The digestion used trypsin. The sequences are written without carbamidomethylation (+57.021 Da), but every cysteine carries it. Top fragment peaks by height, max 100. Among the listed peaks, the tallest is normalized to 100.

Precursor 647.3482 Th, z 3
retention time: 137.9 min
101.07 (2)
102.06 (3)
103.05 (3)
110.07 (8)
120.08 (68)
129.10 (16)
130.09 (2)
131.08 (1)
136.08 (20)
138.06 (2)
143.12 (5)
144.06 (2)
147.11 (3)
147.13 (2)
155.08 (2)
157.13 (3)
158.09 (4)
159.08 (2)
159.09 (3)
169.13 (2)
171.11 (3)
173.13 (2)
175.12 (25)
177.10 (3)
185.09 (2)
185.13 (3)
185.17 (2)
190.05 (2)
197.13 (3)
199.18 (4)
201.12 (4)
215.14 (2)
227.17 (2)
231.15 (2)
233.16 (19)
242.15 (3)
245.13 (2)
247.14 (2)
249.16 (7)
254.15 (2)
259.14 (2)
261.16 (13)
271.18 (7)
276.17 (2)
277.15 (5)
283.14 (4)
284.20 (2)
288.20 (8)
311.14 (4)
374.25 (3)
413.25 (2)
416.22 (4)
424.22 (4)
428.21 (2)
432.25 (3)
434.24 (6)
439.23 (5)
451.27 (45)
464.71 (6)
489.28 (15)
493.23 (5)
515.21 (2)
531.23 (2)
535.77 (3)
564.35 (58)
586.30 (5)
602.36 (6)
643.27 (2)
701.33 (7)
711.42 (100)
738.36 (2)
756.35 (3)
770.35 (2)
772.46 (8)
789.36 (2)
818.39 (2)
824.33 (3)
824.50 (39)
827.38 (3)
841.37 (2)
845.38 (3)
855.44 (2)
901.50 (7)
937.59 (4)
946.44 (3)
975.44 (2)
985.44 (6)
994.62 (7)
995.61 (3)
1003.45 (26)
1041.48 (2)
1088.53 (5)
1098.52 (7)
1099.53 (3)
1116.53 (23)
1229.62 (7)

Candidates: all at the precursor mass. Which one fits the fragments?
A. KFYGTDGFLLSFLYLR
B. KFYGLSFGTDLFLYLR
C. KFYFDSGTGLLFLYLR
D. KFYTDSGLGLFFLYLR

C (KFYFDSGTGLLFLYLR).

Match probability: 0.99
Marked peaks: 120.08: F immonium | 131.08: int GT-CO | 136.08: Y immonium | 143.12: int GL-CO | 158.09: y1-NH3 | 159.08: int GT | 171.11: int GL | 175.12: y1 | 199.18: int LL-CO | 227.17: int LL | 233.16: int LF-CO | 249.16: int LY-CO | 259.14: b2-NH3 | 261.16: int LF | 271.18: y2-NH3 | 276.17: b2 | 277.15: int LY | 283.14: int FY-CO | 284.20: int GLL | 288.20: y2 | 311.14: int FY | 434.24: y3-NH3 | 439.23: b3 | 451.27: y3 | 464.71: b8-H2O²⁺ | 493.23: b9-H2O²⁺ | 564.35: y4 | 586.30: b4 | 701.33: b5 | 711.42: y5 | 770.35: b6-H2O | 824.50: y6 | 845.38: b7 | 937.59: y7 | 985.44: b9-H2O | 1003.45: b9 | 1098.52: b10-H2O | 1116.53: b10 | 1229.62: b11